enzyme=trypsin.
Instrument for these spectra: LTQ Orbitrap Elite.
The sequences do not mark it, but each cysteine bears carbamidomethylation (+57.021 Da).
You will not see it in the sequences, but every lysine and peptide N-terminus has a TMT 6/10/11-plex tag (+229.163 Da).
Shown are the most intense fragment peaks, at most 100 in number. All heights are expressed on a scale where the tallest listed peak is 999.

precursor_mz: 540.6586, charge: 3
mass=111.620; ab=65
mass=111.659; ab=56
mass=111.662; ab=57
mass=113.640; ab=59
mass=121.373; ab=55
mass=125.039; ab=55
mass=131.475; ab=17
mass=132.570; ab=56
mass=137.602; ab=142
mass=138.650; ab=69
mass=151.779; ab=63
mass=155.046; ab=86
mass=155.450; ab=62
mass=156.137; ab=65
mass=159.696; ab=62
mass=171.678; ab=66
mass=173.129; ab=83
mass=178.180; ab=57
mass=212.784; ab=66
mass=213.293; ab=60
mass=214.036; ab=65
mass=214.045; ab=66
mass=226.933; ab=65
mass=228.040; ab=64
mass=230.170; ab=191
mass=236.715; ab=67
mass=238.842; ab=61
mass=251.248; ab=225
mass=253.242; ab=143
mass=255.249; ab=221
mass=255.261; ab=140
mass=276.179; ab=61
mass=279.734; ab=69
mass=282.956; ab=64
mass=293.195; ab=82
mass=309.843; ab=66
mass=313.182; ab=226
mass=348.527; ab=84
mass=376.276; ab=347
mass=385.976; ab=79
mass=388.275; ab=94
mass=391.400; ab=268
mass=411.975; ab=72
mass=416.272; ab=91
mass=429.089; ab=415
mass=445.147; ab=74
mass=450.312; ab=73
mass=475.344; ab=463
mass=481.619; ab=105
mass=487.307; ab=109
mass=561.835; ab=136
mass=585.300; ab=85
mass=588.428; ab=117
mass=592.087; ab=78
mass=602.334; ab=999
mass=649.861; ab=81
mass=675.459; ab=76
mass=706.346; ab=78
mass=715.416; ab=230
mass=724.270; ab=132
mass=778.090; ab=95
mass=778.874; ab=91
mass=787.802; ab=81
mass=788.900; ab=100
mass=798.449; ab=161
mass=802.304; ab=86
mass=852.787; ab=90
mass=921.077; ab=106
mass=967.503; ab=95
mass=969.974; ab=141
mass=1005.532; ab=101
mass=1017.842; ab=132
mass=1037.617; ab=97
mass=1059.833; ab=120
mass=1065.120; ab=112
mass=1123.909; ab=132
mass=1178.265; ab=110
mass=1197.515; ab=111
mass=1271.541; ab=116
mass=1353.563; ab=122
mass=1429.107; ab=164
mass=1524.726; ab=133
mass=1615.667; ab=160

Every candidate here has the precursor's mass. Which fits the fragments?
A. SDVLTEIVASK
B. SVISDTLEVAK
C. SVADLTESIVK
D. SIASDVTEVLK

SVADLTESIVK, listed as C.

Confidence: 99%
Interpreted peaks:
- 376.276: y1+
- 475.344: y2+
- 588.428: y3+
- 675.459: y4+
- 416.272: b2+
- 487.307: b3+
- 602.334: b4+
- 715.416: b5+
- 798.449: b6-H2O+
- 388.275: a2+
- 230.170: tag ion